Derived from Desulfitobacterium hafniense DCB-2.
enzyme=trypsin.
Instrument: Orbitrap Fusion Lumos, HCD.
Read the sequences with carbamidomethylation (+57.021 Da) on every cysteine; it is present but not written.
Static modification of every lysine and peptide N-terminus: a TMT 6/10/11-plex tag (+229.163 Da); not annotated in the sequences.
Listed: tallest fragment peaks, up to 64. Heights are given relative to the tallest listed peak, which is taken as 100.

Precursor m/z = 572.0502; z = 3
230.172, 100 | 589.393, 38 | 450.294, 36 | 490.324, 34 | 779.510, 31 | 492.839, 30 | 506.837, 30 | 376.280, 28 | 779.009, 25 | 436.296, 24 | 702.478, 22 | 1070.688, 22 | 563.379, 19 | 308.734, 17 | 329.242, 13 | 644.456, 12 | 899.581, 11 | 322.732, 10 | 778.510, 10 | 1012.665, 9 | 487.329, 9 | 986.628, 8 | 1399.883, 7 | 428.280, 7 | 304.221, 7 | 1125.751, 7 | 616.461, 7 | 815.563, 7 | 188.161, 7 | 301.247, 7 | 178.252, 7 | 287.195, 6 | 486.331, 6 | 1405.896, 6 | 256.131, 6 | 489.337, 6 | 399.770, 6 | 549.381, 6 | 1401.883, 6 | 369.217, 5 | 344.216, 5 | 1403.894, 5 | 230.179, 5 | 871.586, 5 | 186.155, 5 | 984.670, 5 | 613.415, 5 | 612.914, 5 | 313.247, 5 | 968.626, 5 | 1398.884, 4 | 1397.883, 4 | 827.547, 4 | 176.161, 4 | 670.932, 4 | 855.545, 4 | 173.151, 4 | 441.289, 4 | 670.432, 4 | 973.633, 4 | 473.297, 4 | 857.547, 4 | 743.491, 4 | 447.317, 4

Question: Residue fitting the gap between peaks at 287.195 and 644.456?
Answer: They sit 357.261 apart, and that matches lysine (K) with a TMT 6/10/11-plex tag (residue mass 357.258).

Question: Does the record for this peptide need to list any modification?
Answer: Negative.

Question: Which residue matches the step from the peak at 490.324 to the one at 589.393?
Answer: The gap amounts to 99.069; the matching residue is valine (V) at residue mass 99.068.

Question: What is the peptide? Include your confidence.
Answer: GKPGTIIVNK (99%)

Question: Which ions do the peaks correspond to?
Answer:
230.172: tag ion
589.393: y3
450.294: b5²⁺
490.324: y2
506.837: b6²⁺
376.280: y1
702.478: y4
1070.688: y8
563.379: b7²⁺
644.456: b2
899.581: b5
322.732: b2²⁺
1012.665: b6
1125.751: b7
616.461: a2
815.563: y5
287.195: b1
256.131: int PGT
399.770: b4²⁺
369.217: int PGTI
871.586: a5
984.670: a6
613.415: b8²⁺ M+1
612.914: b8²⁺
441.289: b5-H2O²⁺
973.633: y7
473.297: y2-NH3